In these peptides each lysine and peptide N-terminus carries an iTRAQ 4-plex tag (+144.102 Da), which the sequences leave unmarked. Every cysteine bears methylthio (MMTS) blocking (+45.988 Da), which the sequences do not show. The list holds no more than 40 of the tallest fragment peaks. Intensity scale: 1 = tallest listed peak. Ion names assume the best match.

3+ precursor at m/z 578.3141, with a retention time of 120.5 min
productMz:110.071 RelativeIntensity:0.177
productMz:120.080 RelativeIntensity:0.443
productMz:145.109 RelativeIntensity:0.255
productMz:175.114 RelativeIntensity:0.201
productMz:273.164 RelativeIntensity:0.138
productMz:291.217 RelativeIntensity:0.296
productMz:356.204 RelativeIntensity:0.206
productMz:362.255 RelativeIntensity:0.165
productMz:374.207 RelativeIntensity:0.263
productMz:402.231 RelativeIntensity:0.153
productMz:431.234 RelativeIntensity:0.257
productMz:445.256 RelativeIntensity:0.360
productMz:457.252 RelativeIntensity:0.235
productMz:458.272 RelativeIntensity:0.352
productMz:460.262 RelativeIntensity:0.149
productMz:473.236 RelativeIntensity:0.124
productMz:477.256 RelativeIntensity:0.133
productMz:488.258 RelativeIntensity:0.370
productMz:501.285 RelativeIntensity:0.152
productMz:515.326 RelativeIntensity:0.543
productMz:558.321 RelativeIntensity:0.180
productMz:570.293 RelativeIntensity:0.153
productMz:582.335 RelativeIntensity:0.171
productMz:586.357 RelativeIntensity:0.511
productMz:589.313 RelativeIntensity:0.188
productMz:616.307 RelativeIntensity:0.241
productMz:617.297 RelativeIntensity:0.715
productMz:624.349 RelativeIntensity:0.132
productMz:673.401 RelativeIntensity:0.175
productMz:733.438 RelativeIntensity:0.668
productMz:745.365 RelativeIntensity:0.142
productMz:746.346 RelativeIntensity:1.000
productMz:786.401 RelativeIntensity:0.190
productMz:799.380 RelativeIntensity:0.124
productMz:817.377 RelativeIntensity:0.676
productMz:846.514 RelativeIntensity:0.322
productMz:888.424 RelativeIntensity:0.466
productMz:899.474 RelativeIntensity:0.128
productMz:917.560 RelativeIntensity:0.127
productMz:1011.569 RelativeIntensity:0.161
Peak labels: [(120.08, "Imm-F"), (145.11, "whole tag"), (291.22, "y(1)"), (362.26, "y(2)"), (460.26, "y(3)-NH3"), (501.29, "b(3)"), (616.31, "b(4)"), (624.35, "y(4)"), (786.40, "b(6)")]
Possible sequences:
* VEQDIGPLIFDAK	probable, 90%
Theoretical neutral mass: 1731.9651 Da | Precursor mass error: -25.7 ppm | Explained intensity: 18% | Bonds covered: 6 of 12 | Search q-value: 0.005 | Species: Acidithiobacillus ferrooxidans | Neutral mass: 1731.920 Da | Order taken from the database: V1-Q3, I5-G6, P7-I9, F10-D11

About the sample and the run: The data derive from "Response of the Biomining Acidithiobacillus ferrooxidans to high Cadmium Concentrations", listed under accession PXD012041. Sample source (organism): Acidithiobacillus ferrooxidans ATCC 53993. Conditions of this sample: strain: ATCC 53993; material: cells; itraq mix: control (114), adapted to 100 mM CdSO4 (115), 60 min shock in 75 mM CdSO4 (116). Proteins were proteolysed with trypsin. Instrument of acquisition: TripleTOF 5600.